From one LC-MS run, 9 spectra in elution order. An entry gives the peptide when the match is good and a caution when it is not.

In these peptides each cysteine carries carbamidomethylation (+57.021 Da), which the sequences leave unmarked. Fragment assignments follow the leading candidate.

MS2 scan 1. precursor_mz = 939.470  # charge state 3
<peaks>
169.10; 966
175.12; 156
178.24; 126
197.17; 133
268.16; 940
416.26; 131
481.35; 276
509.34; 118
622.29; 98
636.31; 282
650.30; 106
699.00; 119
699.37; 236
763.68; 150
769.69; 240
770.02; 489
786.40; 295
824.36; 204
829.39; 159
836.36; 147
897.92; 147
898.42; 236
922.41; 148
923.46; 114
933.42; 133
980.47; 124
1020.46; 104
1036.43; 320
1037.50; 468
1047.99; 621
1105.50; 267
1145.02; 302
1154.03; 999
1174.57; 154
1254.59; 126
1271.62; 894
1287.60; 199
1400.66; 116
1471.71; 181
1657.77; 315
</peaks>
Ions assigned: int(PA) (169.10) | y1 (175.12) | int(PAV) (268.16) | y3 (416.26) | a5 (481.35) | b5 (509.34) | y12^2+ (636.31) | y6 (699.37) | y7 (786.40) | y16^2+ (829.39) | y17^2+ (897.92) | y17^2+ iso1 (898.42) | y8 (923.46) | y18^2+ (933.42) | y10 (1037.50) | y21^2+ (1047.99) | y22^2+ (1105.50) | y23-H2O^2+ (1145.02) | y23^2+ (1154.03) | y11 (1174.57) | y12-NH3 (1254.59) | y12 (1271.62) | y26^2+ (1287.60) | y13 (1400.66) | y14 (1471.71) | y16 (1657.77)
Possible peptides:
1. KIPAVPN[+0.9840]GTAAHGEAEPHGGHSGPELQR picked at isotope +1 (fairly confident)

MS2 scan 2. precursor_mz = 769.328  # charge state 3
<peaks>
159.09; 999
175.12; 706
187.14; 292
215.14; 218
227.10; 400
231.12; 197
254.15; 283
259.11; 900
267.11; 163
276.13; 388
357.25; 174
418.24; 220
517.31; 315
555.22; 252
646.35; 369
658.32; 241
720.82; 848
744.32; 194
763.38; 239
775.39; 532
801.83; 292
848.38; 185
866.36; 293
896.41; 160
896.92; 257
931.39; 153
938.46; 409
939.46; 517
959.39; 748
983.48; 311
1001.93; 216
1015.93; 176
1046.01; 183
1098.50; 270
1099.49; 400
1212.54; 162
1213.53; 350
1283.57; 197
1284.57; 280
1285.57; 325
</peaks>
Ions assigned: W immonium (159.09) | y2 (276.13) | b5 (555.22) | b13^2+ (744.32) | b14^2+ (801.83) | b7 (848.38) | b15^2+ (866.36) | b17^2+ (959.39) | b18^2+ (1015.93)
Possible peptides:
1. SQHSN[+0.9840]HRPSPDQDDEEGIWA (leaning)
2. SQ[+0.9840]HSNHRPSPDQDDEEGIWA (doubtful)

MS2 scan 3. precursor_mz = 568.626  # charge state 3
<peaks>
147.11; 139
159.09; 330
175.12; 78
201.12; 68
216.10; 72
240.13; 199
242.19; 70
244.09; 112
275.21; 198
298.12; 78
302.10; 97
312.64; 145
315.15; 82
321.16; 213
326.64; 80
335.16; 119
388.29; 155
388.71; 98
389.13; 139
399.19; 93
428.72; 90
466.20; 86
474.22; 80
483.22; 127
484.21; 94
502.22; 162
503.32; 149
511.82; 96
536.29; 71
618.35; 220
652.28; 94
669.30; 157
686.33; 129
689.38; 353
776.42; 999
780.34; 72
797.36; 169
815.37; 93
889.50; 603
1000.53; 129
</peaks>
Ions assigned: y1 (147.11) | W immonium (159.09) | int(LS) (201.12) | int(N[+0.9840]Q-CO) (216.10) | b2-H2O (240.13) | int(LK) (242.19) | int(N[+0.9840]Q) (244.09) | y2 (275.21) | int(ADD) (302.10) | int(QW) (315.15) | b5-H2O^2+ (335.16) | y3 (388.29) | y7^2+ (388.71) | int(SADD) (389.13) | b6-H2O^2+ (399.19) | b4-H2O (483.22) | y4 (503.32) | y5 (618.35) | b5-H2O (669.30) | y6 (689.38) | y7 (776.42) | b6-H2O (797.36) | b6 (815.37) | y8 (889.50) | y9-NH3 (1000.53)
Possible peptides:
1. EKN[+0.9840]QWQLSADDLKK (leaning)
2. EKNQ[+0.9840]WQLSADDLKK (doubtful)

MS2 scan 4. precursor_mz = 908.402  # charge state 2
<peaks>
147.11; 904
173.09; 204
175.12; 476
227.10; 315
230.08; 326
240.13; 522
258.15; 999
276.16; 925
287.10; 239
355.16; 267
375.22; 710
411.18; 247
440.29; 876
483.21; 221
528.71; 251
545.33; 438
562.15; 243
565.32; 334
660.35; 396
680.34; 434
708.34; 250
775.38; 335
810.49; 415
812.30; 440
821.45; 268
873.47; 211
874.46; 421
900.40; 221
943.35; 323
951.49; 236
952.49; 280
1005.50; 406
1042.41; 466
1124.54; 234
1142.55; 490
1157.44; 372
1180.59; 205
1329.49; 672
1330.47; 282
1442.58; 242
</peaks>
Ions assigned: y1 (147.11) | b2 (230.08) | y2-H2O (258.15) | y2 (276.16) | b3 (287.10) | y3 (375.22) | int(CIH) (411.18) | int(HMVD) (483.21) | y5 (545.33) | y6 (660.35) | y12^2+ (708.34) | y7 (775.38) | y8 (874.46) | y9 (1005.50) | y10-H2O (1124.54) | y10 (1142.55)
Possible peptides:
1. NDGNCIHMVDN[+0.9840]GIVEK (confident)

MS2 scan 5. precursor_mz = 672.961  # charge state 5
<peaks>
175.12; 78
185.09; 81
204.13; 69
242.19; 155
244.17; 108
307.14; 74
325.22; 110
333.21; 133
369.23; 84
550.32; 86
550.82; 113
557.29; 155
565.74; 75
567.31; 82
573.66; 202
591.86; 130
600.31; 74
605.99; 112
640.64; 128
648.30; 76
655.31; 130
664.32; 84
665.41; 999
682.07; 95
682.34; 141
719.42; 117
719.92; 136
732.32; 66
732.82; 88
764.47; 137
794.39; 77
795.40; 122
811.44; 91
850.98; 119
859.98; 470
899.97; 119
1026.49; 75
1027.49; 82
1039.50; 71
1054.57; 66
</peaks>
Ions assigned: y1 (175.12) | int(PS) (185.09) | b2 (242.19) | int(PVK) (325.22) | y6^2+ (333.21) | y3 (369.23) | b12-H3PO4^2+ (567.31) | y17^3+ (573.66) | y11^2+ (591.86) | y6 (665.41) | y14^2+ (719.42) | y14^2+ iso1 (719.92) | y7 (764.47) | y17-H2O^2+ (850.98) | y17^2+ (859.98)
Possible peptides:
1. IKPASS[+79.9663]PPSQSASPVKPPSPGTPALHVPAKPPR (doubtful)
2. IKPASSPPSQSASPVKPPS[+79.9663]PGTPALHVPAKPPR (doubtful)
3. IKPASSPPSQSAS[+79.9663]PVKPPSPGTPALHVPAKPPR (doubtful)
4. IKPAS[+79.9663]SPPSQSASPVKPPSPGTPALHVPAKPPR (doubtful)

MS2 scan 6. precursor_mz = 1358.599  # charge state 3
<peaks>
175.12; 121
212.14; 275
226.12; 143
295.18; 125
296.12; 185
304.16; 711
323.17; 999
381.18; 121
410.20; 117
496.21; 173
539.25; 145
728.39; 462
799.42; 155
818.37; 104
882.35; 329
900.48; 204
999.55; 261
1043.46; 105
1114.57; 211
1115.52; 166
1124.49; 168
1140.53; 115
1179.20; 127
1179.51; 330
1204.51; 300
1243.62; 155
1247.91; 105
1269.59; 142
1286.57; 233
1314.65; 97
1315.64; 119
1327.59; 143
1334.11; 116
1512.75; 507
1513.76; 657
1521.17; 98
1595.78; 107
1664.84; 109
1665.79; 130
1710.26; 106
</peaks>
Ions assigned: y1 (175.12) | b3-H2O (296.12) | y2 (304.16) | int(PPQ) (323.17) | int(PPAD) (381.18) | int(SPPQ) (410.20) | int(PPADD) (496.21) | b5 (539.25) | y6 (728.39) | y7 (799.42) | y8 (900.48) | y9 (999.55) | y10 (1114.57) | y11 (1243.62) | y12 (1314.65) | y14 (1512.75) | y14 iso1 (1513.76) | y15-H3PO4 (1595.78)
Possible peptides:
1. ESPPQPPADDGAEEPGSETSDAKST[+79.9663]PTAEDVTAPLVDER picked at isotope +1 (tentative)
2. ESPPQPPADDGAEEPGSETSDAKS[+79.9663]TPTAEDVTAPLVDER picked at isotope +1 (doubtful)
3. ESPPQPPADDGAEEPGSETS[+79.9663]DAKSTPTAEDVTAPLVDER picked at isotope +1 (doubtful)
4. ESPPQPPADDGAEEPGS[+79.9663]ETSDAKSTPTAEDVTAPLVDER picked at isotope +1 (doubtful)

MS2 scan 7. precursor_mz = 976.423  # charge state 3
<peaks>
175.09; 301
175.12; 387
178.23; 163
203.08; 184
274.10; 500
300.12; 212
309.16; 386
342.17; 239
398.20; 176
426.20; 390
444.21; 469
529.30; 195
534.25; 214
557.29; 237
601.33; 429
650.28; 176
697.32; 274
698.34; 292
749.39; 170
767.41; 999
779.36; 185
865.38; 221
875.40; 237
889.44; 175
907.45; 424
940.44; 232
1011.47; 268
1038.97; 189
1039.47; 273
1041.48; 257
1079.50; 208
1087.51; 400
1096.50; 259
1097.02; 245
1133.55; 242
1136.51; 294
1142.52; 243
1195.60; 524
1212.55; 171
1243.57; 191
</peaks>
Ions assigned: y1 (175.12) | y8 (940.44) | y9 (1011.47) | y22-H3PO4^2+ (1136.51) | y10 (1142.52) | y11 (1243.57)
Possible peptides:
1. AHHPLSGS[+79.9663]PEENSSTATMAYMMATPAR picked at isotope +2 (doubtful)
2. AHHPLSGSPEENSS[+79.9663]TATMAYMMATPAR picked at isotope +2 (doubtful)
3. AHHPLS[+79.9663]GSPEENSSTATMAYMMATPAR picked at isotope +2 (doubtful)
4. AHHPLSGSPEENS[+79.9663]STATMAYMMATPAR picked at isotope +2 (doubtful)

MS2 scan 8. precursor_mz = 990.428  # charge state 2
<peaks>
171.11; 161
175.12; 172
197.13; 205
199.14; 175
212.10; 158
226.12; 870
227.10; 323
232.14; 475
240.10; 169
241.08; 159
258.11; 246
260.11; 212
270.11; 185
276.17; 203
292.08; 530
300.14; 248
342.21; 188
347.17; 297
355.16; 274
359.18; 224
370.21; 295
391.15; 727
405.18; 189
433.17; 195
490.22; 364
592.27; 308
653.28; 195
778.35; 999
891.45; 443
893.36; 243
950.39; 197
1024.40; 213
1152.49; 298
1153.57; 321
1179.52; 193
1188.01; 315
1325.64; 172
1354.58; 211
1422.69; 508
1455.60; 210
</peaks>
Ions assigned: y1 (175.12) | int(PGD) (270.11) | b4 (391.15) | int(PGDY) (433.17) | y5 (592.27) | y8 (891.45) | y10 (1153.57) | y12 (1325.64) | y13 (1422.69)
Possible peptides:
1. DSSTS[+79.9663]PGDYVLSVSENSR (leaning)

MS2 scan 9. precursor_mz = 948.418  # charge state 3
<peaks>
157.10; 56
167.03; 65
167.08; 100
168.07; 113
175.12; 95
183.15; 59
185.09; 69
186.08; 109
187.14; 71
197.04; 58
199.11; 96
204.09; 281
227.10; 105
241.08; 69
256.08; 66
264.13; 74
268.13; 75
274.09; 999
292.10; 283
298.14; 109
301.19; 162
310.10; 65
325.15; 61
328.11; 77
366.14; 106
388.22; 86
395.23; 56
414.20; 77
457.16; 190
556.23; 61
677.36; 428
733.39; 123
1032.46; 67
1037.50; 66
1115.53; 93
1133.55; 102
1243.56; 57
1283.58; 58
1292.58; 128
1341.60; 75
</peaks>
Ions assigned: y3 (301.19) | y4 (388.22) | y7 (733.39) | y11-H2O (1115.53) | y11 (1133.55)
Possible peptides:
1. GYSY[+79.9663]FTGSSPPLSPSTPSESPTFSPGK picked at isotope +1 (doubtful)
2. GY[+79.9663]SYFTGSSPPLSPSTPSESPTFSPGK picked at isotope +1 (doubtful)
3. GYSYFTGSSPPLSPST[+79.9663]PSESPTFSPGK picked at isotope +1 (doubtful)
4. GYSYFTGSSPPLS[+79.9663]PSTPSESPTFSPGK picked at isotope +1 (doubtful)

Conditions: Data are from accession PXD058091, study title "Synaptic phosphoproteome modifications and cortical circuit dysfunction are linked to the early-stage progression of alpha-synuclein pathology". Origin (species): Mus musculus. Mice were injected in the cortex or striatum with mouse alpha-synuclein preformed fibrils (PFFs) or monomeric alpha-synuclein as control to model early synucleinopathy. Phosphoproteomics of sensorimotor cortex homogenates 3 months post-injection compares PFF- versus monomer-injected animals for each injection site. Recorded for this sample: strain: C57; material: sensorimotor cortex homogenate; treatment: alpha-synuclein preformed fibrils; time: 3 months post-injection; extract: phosphopeptide enrichment (PolyMAC). For digestion, trypsin was used. Fragmentation was carried out by HCD, with Orbitrap Fusion Lumos as the instrument.